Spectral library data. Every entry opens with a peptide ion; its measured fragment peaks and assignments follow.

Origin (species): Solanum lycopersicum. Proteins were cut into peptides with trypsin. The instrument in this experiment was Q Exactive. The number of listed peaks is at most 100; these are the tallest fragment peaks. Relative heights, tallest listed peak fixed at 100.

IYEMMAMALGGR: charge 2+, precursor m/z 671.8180
```text
110.071(9)
120.081(37)
129.102(20)
130.086(4)
131.070(14)
136.066(5)
136.076(100) = imm Y
147.101(21)
147.112(9)
149.081(4)
159.092(4)
169.133(4)
173.128(5)
175.119(36) = y1+
185.166(5)
186.123(5)
199.181(19)
203.127(4)
207.114(4)
211.144(5)
215.139(18)
225.511(5)
227.174(5)
228.133(5) = int(LGG)
249.160(98) = a2+
261.091(7) = int(EM)
263.087(6) = int(MM)
265.118(4) = int(YE-CO)
277.154(49) = b2+
289.161(17) = y3+
293.113(18) = int(YE)
313.153(6)
340.188(5)
363.200(8)
402.245(15) = y4+
406.200(30) = b3+
424.152(5) = int(YEM)
444.212(5)
456.259(6) = y5-NH3+
473.283(24) = y5+
537.241(5) = b4+
557.378(19)
604.325(35) = y6+
629.424(4)
655.380(5)
675.362(62) = y7+
676.356(8)
806.401(71) = y8+
937.437(67) = y9+
1048.468(13) = y10-H2O+
1066.483(96) = y10+
1095.601(5)
1229.542(22) = y11+
```
Estimated confidence: 99%